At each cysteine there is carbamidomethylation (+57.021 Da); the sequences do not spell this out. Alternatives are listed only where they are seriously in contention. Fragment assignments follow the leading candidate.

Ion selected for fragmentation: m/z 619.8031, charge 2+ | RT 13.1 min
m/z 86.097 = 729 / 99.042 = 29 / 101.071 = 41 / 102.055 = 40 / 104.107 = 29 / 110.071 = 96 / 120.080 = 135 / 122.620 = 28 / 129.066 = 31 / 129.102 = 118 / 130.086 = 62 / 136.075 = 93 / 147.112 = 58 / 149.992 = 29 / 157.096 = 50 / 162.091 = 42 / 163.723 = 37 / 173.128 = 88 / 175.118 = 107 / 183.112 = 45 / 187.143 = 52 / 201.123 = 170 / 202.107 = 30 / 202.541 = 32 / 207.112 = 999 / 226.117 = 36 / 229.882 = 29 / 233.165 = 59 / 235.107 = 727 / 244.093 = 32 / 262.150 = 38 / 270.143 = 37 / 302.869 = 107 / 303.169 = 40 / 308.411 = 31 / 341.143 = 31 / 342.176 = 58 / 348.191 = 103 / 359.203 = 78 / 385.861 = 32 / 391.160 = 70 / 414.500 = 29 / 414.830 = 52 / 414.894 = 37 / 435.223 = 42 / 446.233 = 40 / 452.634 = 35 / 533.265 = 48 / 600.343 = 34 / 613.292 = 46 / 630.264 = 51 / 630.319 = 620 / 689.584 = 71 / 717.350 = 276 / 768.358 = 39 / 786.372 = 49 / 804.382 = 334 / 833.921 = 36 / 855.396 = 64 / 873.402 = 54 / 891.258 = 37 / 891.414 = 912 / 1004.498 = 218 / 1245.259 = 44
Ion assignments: 86.097 imm. L/I; 120.080 imm. F; 173.128 int. IS-CO; 175.118 y1+; 183.112 int. IS-H2O; 201.123 int. IS; 207.112 a2+; 235.107 b2+; 262.150 y2+; 342.176 y3-NH3+; 348.191 b3+; 359.203 y3+; 435.223 b4+; 446.233 y4+; 533.265 y5+; 613.292 y6-NH3+; 630.319 y6+; 717.350 y7+; 786.372 y8-H2O+; 804.382 y8+; 873.402 y9-H2O+; 891.414 y9+; 1004.498 y10+
Putative IDs:
1) SFISSSPSSPSR: secure, 99%
Modified residues: none
Formula: C52H83N15O20
Calculated monoisotopic mass: 1237.5939 Da
Precursor error: -1.8 ppm
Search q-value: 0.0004
From protein: Sorbin and SH3 domain-containing protein 2 (Sorbs2, Q3UTJ2)
Residues: 374-385
Species: Mus musculus
Neutral mass: 1237.592 Da

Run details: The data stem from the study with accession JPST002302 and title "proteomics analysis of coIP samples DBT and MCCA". The material is from Mus musculus. Heart lysates in RIPA buffer immunoprecipitated with anti-DBT, anti-MCCA or IgG on protein G beads; tryptic peptides analysed label-free by nanoLC C18 on Q Exactive HF, positive ESI, data-dependent acquisition. Sample details: genotype: wild type; treatment: IgG control pull-down. Cleavage enzyme: trypsin. MS2 fragmentation method: HCD.